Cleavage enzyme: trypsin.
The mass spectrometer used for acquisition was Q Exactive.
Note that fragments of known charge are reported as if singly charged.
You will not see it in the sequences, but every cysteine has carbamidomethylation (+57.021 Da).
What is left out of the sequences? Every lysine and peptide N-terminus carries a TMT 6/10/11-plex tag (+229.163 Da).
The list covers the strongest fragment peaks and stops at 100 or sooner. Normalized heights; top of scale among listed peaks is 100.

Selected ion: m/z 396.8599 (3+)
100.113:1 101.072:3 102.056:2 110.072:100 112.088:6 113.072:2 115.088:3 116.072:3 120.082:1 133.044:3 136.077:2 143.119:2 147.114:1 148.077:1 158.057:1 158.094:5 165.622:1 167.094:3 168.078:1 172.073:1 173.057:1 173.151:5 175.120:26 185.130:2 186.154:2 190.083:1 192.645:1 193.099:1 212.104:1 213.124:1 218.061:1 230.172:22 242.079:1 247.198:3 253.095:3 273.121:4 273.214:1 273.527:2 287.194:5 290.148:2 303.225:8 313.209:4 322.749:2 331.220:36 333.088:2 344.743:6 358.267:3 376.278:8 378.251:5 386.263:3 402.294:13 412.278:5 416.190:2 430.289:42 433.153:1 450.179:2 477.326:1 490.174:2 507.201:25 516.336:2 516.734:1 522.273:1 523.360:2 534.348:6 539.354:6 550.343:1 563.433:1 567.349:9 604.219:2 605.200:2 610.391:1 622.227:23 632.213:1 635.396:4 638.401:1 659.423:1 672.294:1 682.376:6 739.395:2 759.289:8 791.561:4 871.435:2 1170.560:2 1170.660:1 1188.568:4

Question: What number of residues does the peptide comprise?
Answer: 8 residues long.

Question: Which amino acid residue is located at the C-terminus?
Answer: R, that is, arginine.

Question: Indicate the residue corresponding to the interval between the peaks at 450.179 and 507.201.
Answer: With a residue mass of 57.021, glycine (G) matches the gap of 57.022.

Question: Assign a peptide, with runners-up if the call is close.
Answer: TVHDGCDR
Match confidence: 0.99

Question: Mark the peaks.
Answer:
imm. H: 110.072
imm. R-NH3: 112.088
imm. C(cam): 133.044
y1-NH3: 158.094
DG internal: 173.057
y1: 175.120
GC internal: 218.061
intact tag: 230.172
HD internal: 253.095
y2-NH3: 273.121
y2: 290.148
a1: 303.225
b1: 331.220
DGC internal: 333.088
a2: 402.294
b2-H2O: 412.278
b2: 430.289
y3-NH3: 433.153
y3: 450.179
y4-NH3: 490.174
y4: 507.201
a3: 539.354
b3: 567.349
y5-H2O: 604.219
y5-NH3: 605.200
y5: 622.227
b4: 682.376
b5: 739.395
y6: 759.289
p: 1188.568

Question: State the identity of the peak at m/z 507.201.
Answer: m/z 507.201 is identified as y4, representing the last 4 residues (GCDR), charge 1+.

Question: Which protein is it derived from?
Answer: hydrogenase (acceptor) (PHG064, Q7WXQ4), residues 226 to 233.

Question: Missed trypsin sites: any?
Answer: Zero.

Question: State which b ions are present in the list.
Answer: b1, b2, b3, b4 and b5.